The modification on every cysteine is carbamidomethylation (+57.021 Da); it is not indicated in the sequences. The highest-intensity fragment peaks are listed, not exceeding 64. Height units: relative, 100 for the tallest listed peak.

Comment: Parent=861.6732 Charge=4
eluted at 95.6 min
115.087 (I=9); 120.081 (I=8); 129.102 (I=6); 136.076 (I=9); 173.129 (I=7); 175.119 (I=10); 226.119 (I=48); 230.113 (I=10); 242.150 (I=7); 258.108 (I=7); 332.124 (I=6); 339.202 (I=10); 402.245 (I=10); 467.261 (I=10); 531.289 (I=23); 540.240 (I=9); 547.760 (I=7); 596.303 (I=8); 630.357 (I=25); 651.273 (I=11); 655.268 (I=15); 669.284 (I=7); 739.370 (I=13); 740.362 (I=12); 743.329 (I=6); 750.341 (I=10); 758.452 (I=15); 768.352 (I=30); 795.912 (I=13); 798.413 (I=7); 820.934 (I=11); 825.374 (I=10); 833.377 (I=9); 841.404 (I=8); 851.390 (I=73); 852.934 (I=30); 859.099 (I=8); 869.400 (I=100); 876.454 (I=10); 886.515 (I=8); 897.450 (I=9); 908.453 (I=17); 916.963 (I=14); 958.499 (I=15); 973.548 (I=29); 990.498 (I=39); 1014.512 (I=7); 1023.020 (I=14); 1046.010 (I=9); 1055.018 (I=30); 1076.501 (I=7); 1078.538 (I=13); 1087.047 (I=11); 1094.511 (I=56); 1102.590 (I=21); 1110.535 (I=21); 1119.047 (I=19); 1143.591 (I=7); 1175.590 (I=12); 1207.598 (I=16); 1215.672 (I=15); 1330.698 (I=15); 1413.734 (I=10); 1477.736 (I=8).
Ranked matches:
#1 TVSHDDLTPQIQEFQNLM(+15.99)DLESQKVENIR (prob. 0.99)
Modified residues: oxidation on M18
Chemical formula: C146H235N41O53S
Theoretical neutral mass: 3442.6675 Da
Precursor error: -1.1 ppm
Matched intensity: 89%
Backbone bonds with an ion: 22 of 28
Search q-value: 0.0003
Protein match: Shugoshin (SGO1, Q08490)
Protein positions: 16-44
Neutral mass: 3442.664 Da
Residues whose order the peaks leave open: T1-D5, P9-Q10, N27-I28
Peak labels:
* 175.119 = y1
* 402.245 = y3
* 531.289 = y4
* 630.357 = y5
* 758.452 = y6
* 886.515 = y7
* 973.548 = y8
* 1102.590 = y9
* 1215.672 = y10
* 1330.698 = y11
* 1477.736 = y12
* 739.370 = y12 2+
* 795.912 = y13 2+
* 852.934 = y14 2+
* 916.963 = y15 2+
* 990.498 = y16 2+
* 1055.018 = y17 2+
* 1119.047 = y18 2+
* 1175.590 = y19 2+
* 859.099 = y21 3+
* 540.240 = b5
* 655.268 = b6
* 768.352 = b7
* 869.400 = b8
* 1094.511 = b10
* 547.760 = b10 2+
* 1207.598 = b11
* 1413.734 = y12-CH4SO
* 820.934 = y14-CH4SO 2+
* 908.453 = y15-NH3 2+
* 958.499 = y16-CH4SO 2+
* 1023.020 = y17-CH4SO 2+
* 1046.010 = y17-H2O 2+
* 1087.047 = y18-CH4SO 2+
* 1110.535 = y18-NH3 2+
* 1143.591 = y19-CH4SO 2+
* 750.341 = b7-H2O
* 851.390 = b8-H2O
* 1076.501 = b10-H2O
* 173.129 = a2
* 740.362 = a7
* 841.404 = a8
* 226.119 = PQ internal
* 230.113 = QE-CO internal
* 242.150 = QI internal
* 258.108 = QE internal
* 339.202 = PQI internal
* 467.261 = PQIQ internal
* 596.303 = PQIQE internal
* 120.081 = imm(F)

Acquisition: Sample organism: Saccharomyces cerevisiae. Recorded for this sample: material: recombinant full-length Sgo1 with condensin holo-complex; treatment: BS3 crosslinking; extract: gel band, GluC then trypsin digest. Proteins were cut into peptides with trypsin. The measurements were made on Orbitrap Fusion Lumos.